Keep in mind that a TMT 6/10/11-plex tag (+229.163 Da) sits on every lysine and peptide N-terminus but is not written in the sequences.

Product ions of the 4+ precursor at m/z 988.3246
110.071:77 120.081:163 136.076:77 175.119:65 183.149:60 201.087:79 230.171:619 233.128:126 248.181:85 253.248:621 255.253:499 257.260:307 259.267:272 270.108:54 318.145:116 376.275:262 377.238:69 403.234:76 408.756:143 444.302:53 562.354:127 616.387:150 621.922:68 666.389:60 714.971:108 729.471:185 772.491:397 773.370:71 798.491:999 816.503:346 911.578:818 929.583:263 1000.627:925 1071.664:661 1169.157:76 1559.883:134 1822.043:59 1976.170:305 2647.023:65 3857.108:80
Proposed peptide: TITALSLAALAEASAPYGIESFDSVLKPLWK
Match probability: 90%
Modifications: only the fixed ones
Molecular formula: C176[13C]12H300N37[15N]3O51
Theoretical neutral mass: 3949.2425 Da
Order not fixed by the main ion series: T1-I2, T3-A4, L10-A15, P16-D23, S24-V25, L26-K27, P28-L29
Peak identities: 798.491 (b6-H2O) | 1000.627 (b8) | 911.578 (b7-H2O) | 1071.664 (b9) | 230.171 (cleaved tag) | 772.491 (y4) | 816.503 (b6) | 929.583 (b7) | 376.275 (y1) | 729.471 (b5) | 120.081 (F immonium) | 616.387 (b4) | 562.354 (y2) | 318.145 (PYG internal) | 714.971 (y8++) | 201.087 (AE internal) | 136.076 (Y immonium) | 1169.157 (y16++) | 621.922 (y6++) | 444.302 (b2)

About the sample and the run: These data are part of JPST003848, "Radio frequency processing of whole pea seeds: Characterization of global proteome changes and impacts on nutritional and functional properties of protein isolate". Species: Lathyrus oleraceus subsp. oleraceus. Sample conditions: material: seed protein isolate. Proteins were proteolysed with trypsin. The measurements were made on Q Exactive.